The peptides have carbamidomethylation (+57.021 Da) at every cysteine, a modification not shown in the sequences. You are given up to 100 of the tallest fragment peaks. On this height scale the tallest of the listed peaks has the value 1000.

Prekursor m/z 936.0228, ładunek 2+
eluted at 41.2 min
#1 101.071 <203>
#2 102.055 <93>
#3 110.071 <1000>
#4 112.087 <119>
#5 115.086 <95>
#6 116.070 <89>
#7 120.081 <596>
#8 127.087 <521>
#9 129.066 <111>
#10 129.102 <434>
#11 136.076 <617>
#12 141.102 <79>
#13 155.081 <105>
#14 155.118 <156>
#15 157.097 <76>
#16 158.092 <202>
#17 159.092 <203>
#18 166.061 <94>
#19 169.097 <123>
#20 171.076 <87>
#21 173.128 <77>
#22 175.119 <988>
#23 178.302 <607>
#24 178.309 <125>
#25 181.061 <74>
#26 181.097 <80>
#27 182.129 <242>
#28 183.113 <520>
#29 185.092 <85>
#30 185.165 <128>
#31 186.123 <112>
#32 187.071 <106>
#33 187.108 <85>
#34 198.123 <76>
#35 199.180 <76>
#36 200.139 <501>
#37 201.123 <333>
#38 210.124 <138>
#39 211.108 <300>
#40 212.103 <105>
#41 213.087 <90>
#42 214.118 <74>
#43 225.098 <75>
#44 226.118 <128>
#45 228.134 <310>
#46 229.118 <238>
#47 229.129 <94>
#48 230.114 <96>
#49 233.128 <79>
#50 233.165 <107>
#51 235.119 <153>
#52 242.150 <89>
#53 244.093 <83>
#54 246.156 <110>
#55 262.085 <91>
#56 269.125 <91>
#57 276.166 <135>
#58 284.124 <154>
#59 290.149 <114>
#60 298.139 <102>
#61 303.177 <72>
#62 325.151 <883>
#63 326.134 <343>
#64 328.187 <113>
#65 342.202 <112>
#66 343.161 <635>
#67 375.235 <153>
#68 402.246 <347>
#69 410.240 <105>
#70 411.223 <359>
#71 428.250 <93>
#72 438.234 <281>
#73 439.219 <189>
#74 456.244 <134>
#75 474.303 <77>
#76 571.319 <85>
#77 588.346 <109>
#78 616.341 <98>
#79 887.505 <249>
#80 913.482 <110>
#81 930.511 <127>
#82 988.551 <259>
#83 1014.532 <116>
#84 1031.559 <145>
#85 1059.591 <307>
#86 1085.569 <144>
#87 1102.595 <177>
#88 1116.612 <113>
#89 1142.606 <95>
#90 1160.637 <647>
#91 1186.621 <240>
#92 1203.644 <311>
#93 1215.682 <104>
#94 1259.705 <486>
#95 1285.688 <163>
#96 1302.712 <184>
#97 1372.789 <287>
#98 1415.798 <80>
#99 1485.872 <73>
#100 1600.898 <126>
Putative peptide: QVDILVTATGNK[Carbamyl]NVVTR
Chance of being right: 0.90
PTMs: carbamylation on K12 | Elemental formula: C79H139N25O27 | Error: +2.0 ppm | Explained intensity: 39% | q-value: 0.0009 | Source protein: Adenosylhomocysteinase (O3P69_002437, A0AAW0UKG0) | Taxon: Scylla paramamosain | Measured neutral mass: 1870.031 Da
What each peak is:
175.119,y1
276.166,y2
375.235,y3
474.303,y4
588.346,y5
930.511,y8
1031.559,y9
1102.595,y10
1203.644,y11
1302.712,y12
1415.798,y13
228.134,b2
343.161,b3
456.244,b4
158.092,y1-NH3
571.319,y5-NH3
913.482,y8-NH3
1014.532,y9-NH3
1085.569,y10-NH3
1186.621,y11-NH3
1285.688,y12-NH3
210.124,b2-H2O
211.108,b2-NH3
325.151,b3-H2O
326.134,b3-NH3
438.234,b4-H2O
439.219,b4-NH3
101.071,a1
200.139,a2
428.250,a4
212.103,internal ATG-H2O
230.114,internal ATG
328.187,internal VDI
342.202,internal DIL
112.087,immonium R-NH3

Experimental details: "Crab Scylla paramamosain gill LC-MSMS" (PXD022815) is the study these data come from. The sample was sourced from Scylla paramamosain. The digesting enzyme was trypsin. The peptide ions were fragmented by HCD; the mass spectrometer was Orbitrap Fusion Lumos.